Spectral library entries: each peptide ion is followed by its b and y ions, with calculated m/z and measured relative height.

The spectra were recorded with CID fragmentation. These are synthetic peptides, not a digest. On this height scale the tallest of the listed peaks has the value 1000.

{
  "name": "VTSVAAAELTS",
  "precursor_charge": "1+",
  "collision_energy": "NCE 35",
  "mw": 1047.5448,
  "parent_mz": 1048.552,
  "data": [[529.30,76,"b6"],[591.30,57,"y6"],[600.34,94,"b7"],[662.34,76,"y7"],[729.38,302,"b8"],[761.40,19,"y8"],[842.46,717,"b9"],[848.44,38,"y9"],[943.51,1000,"b10"]]
}

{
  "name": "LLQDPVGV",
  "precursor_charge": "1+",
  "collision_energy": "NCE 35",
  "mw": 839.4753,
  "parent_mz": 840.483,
  "data": [[355.23,30,"b3"],[371.23,860,"y4"],[470.26,250,"b4"],[486.26,410,"y5"],[567.31,90,"b5"],[614.31,330,"y6"],[666.38,1000,"b6"],[723.40,730,"b7"],[727.40,40,"y7"]]
}

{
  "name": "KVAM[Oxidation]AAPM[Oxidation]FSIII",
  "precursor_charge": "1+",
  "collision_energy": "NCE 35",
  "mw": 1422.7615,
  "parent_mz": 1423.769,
  "data": [[588.32,90,"b6"],[592.37,50,"y5"],[832.41,30,"b8"],[836.46,320,"y7"],[907.50,30,"y8"],[979.47,80,"b9"],[1066.51,70,"b10"],[1179.59,370,"b11"],[1196.61,20,"y11"],[1292.67,650,"b12"],[1295.67,1000,"y12"]]
}

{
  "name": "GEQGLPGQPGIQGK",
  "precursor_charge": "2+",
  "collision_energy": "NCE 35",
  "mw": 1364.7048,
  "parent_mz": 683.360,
  "data": [[315.13,20,"b3"],[332.19,20,"y3"],[485.24,330,"b5"],[582.29,20,"b6"],[590.33,60,"y12^2"],[599.35,210,"y6"],[639.31,20,"b7"],[654.85,30,"y13^2"],[767.37,160,"b8"],[784.43,30,"y8"],[864.42,10,"b9"],[881.48,1000,"y9"],[994.57,10,"y10"],[1034.53,40,"b11"],[1051.59,40,"y11"],[1162.59,30,"b12"]]
}